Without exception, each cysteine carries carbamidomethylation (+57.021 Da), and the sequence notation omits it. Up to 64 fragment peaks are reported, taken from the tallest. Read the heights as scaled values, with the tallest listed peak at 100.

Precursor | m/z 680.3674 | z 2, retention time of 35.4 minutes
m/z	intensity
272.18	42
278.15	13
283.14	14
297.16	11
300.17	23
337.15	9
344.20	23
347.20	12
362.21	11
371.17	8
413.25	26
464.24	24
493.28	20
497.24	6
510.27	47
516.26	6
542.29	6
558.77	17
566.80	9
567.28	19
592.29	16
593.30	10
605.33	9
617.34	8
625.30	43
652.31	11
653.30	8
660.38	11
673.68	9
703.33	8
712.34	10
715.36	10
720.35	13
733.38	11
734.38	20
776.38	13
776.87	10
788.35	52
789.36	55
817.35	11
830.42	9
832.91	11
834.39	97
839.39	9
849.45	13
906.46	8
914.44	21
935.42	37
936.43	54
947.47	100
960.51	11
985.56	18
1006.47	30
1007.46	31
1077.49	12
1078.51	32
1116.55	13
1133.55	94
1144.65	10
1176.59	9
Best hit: LLWLNQQWMK
ID confidence: high, 99%
Modified residues: none
Elemental formula: C65H98N16O14S
Monoisotopic mass: 1358.7169 Da
Intensity explained: 35%
Bonds covered: 7 of 9
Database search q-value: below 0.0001
From protein: Glutamate--tRNA ligase (gltX, Q1D8Y1)
Protein's organism: Myxococcus xanthus
Observed mass: 1358.720 Da
Order not shown by the fragments: M9-K10
Matched peaks: y2 = 278.15, internal-NQQ = 371.17, b3 = 413.25, y3 = 464.24, y8-NH3^2 = 558.77, y8^2 = 567.28, y4 = 592.29, y5-NH3 = 703.33, y5 = 720.35, y6-NH3 = 817.35, y6 = 834.39, y7 = 947.47, y8-NH3 = 1116.55, y8 = 1133.55
Probably mixed in: FTLLEEPQAAFYDYTAR (3+, m/z 679.00): b3 = 362.21, y4 = 510.27, y5 = 625.30, b6 = 733.38, y6 = 788.35, b7 = 830.42, y7 = 935.42

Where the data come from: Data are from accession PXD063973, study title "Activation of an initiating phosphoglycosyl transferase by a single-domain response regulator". Sample organism: Myxococcus xanthus DK 1622. Sample details: strain: DK1622 background; material: cells. Digestion enzyme: trypsin. Instrument used: Orbitrap Exploris 480. Fragmentation used: HCD.